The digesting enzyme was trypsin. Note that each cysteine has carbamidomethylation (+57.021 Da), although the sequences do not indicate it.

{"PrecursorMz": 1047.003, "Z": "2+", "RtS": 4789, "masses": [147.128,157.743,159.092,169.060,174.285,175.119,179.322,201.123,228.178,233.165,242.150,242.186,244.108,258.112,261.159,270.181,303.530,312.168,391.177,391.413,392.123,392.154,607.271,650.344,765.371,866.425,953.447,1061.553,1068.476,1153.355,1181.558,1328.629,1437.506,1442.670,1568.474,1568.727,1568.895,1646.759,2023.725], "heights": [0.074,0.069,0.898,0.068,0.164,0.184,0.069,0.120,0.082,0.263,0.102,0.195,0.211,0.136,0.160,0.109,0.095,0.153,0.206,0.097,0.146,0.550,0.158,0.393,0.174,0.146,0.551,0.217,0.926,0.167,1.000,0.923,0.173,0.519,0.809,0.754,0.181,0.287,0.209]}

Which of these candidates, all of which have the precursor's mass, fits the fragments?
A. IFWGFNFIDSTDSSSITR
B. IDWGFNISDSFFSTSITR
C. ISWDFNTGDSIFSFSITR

Candidate A. How many b and y ions match? 11 for A, 1 for B and 2 for C.

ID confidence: 99%
Fragment assignments: y11 1181.558, y10 1068.476, b11 1328.629, imm W 159.092, y9 953.447, y13 1442.670, y6 650.344, y15 1646.759, a2 233.165, internal WG 244.108, internal FWG 391.177, y1 175.119, b6 765.371, b2 261.159, y8 866.425, internal SI 201.123